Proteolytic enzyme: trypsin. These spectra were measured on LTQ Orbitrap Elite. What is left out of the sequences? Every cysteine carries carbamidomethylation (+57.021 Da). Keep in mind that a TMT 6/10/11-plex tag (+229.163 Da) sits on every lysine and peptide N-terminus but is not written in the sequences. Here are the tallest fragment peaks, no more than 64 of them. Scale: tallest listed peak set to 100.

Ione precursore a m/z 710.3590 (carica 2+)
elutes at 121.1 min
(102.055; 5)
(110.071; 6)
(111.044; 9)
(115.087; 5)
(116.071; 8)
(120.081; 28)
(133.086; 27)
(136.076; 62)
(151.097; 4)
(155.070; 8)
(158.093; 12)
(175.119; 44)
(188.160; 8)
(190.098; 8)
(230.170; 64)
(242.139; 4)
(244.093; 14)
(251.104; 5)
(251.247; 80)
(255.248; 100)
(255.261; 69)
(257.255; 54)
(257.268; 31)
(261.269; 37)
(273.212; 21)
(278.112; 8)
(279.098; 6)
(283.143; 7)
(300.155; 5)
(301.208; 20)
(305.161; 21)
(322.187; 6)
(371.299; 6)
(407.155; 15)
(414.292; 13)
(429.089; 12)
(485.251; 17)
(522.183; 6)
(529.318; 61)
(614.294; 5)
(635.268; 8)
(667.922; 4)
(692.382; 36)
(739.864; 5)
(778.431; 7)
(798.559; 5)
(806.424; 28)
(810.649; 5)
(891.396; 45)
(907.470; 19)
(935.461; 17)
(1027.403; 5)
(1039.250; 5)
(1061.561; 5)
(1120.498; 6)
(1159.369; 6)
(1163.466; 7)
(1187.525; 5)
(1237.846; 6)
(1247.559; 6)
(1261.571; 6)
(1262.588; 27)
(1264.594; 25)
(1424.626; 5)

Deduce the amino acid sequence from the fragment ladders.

With m/z 710.3590 and charge 2+, the precursor has a neutral mass of 1418.703 Da.

y-ion series, C-terminus onward, starting at 19.018 (water plus a proton):
y1 175.119: +156.101 = R
y2 322.187: +147.068 = F
y3 485.251: +163.064 = Y
y4 614.294: +129.043 = E
y6 891.396: +277.102 = a gap, perhaps N + Y
From the last y ion to the whole peptide (MH+): 528.31 = a gap, perhaps L/I + W, after taking off the terminal +229.16

b series | from N-terminus | start H+ (1.007):
b1 301.208: +300.201 = A with the terminal +229.16
b2 414.292: +113.084 = L/I
b3 529.318: +115.026 = D
b4 692.382: +163.064 = Y
b5 806.424: +114.042 = N
b6 935.461: +129.037 = E
From the last b ion to the whole peptide (MH+, less water): 466.24 = a gap (residues unknown)

ALDYNEYFR matches; calculated mass 1418.703 Da. Telling L from I takes more than these masses.

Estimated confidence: 0.99
Fragment annotation: 102.055 = immonium E; 120.081 = immonium F; 136.076 = immonium Y; 158.093 = y1-NH3; 175.119 = y1; 230.170 = intact tag; 273.212 = a1; 301.208 = b1; 305.161 = y2-NH3; 322.187 = y2; 407.155 = YNE internal; 414.292 = b2; 485.251 = y3; 522.183 = DYNE internal; 529.318 = b3; 614.294 = y4; 692.382 = b4; 778.431 = a5; 806.424 = b5; 891.396 = y6; 907.470 = a6; 935.461 = b6